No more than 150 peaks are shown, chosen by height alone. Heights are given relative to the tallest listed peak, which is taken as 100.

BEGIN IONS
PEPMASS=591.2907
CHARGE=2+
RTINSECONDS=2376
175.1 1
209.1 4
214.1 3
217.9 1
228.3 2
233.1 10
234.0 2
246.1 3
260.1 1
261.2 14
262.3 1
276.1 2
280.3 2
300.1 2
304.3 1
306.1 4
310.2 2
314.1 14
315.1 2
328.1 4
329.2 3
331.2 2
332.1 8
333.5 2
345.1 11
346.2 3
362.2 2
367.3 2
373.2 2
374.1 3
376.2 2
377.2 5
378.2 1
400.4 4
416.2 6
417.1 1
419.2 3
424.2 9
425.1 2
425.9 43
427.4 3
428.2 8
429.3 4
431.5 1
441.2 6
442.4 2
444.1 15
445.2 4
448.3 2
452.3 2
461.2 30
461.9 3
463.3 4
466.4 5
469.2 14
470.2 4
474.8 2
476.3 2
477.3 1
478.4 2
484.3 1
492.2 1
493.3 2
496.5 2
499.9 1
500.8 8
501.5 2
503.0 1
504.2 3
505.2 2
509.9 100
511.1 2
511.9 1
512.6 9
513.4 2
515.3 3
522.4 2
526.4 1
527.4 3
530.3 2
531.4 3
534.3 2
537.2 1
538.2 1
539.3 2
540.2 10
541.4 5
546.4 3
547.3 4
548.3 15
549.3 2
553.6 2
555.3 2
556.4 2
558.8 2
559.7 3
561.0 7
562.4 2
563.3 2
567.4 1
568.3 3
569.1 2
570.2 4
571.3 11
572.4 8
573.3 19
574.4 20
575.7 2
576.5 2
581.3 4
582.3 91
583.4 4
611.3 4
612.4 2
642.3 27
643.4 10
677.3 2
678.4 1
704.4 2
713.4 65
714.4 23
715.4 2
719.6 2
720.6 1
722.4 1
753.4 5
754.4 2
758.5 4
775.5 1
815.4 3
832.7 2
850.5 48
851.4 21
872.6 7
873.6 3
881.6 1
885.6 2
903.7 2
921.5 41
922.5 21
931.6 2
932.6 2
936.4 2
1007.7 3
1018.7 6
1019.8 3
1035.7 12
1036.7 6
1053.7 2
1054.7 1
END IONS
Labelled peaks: 310.2 -> y2, 424.2 -> y4, 571.3 -> y5, 642.3 -> y6, 713.4 -> y7, 850.5 -> y8, 425.9 -> y8²⁺, 921.5 -> y9, 461.2 -> y9²⁺, 509.9 -> y10²⁺, 261.2 -> b2, 332.1 -> b3, 469.2 -> b4, 540.2 -> b5, 611.3 -> b6, 758.5 -> b7, 815.4 -> b8, 872.6 -> b9, 314.1 -> b3-H2O, 233.1 -> a2, 441.2 -> a4, 582.3 -> parent-H2O²⁺, 425.1 -> y4+i, 470.2 -> b4+i, 612.4 -> b6+i, 643.4 -> y6+i, 714.4 -> y7+i, 851.4 -> y8+i, 873.6 -> b9+i, 922.5 -> y9+i
Top hit: YPAHAAFGGYK (99%)
Mods: none
Matched intensity: 62%
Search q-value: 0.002
Protein match: Putative aldehyde dehydrogenase AldA (HNR31_001308, A0A7W0BY09)
Specificity: one end was not made by the enzyme
Order taken from the database: Y10-K11

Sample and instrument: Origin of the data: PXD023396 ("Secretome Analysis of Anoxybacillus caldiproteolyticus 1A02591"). The sample was obtained from Thermaerobacillus caldiproteolyticus. Culture supernatant after 12 h at 55°C in casein medium; proteins precipitated with TCA/acetone, denatured in guanidine-HCl, reduced, alkylated, trypsin digested, ZipTip C18 desalted; LC-MS/MS on LTQ Orbitrap Elite. Recorded for this sample: strain: 1A02591; material: culture supernatant (secretome); medium: casein medium (0.3% casein, 0.2% yeast extract, artificial seawater, pH 7.5); time: 12 h growth at 55°C; extract: TCA/acetone precipitated proteins, trypsin digest; genome: JAEILW000000000. Digestion of the proteins employed trypsin. The instrument was LTQ Orbitrap Elite, and the fragmentation method was CID. Fragment masses are of low resolution, good to about 0.5 m/z.